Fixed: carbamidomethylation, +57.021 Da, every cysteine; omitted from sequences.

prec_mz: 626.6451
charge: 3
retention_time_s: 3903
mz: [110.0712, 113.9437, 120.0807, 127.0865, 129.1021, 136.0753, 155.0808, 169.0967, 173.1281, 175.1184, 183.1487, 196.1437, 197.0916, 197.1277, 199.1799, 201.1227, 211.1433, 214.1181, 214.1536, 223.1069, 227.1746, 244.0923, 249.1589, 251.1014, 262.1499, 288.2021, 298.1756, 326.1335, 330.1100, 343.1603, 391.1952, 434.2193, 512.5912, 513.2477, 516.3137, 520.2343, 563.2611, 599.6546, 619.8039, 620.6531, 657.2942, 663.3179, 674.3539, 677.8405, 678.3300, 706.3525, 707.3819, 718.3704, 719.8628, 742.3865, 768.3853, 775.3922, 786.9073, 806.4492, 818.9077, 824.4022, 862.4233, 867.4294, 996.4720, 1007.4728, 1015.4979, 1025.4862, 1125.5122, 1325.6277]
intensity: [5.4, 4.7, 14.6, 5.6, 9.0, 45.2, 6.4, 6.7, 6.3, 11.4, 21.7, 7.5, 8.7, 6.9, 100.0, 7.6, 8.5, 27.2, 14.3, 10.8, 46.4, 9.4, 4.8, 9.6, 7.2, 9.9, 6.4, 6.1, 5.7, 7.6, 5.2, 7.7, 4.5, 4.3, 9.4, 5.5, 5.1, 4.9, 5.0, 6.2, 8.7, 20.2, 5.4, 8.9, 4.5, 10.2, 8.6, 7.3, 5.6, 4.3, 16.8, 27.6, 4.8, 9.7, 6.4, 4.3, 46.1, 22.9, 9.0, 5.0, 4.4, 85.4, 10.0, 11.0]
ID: VNEPISLEEPIHEESR
Match probability: 0.99
Chemical formula: C80H128N22O30; Monoisotopic mass: 1876.9167 Da; Precursor mass error: -1.7 ppm; Share of listed intensity explained: 26%; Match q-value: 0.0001
Ion assignments: 214.12 b2 | 867.43 y7 | 663.32 y11++ | 768.39 y13++ | 175.12 y1 | 1325.63 y11 | 1125.51 y9 | 996.47 y8 | 657.29 y5 | 197.09 b2-NH3 | 434.22 y7++ | 343.16 b3 | 262.15 y2 | 298.18 internal-PIS | 326.13 b3-NH3 | 719.86 y12++ | 520.23 y4 | 110.07 imm H | 391.20 y3 | 563.26 y9++ | 619.80 y10++ | 512.59 y13+++ | 824.40 y14-NH3++

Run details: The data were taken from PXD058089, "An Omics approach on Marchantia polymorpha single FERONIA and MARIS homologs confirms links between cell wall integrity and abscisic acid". The biological material was derived from Marchantia polymorpha. Conditions of this sample: run type: fraction series; material: thallus with rhizoids; pooled conditions: Tak-1, Tak-2, Mpfer-1, Mpmri-1; extract: strong cation exchange fractionation; fraction: SCX fraction 7. Digested with trypsin. The mass spectrometer used was Q Exactive Plus, with HCD as the fragmentation method.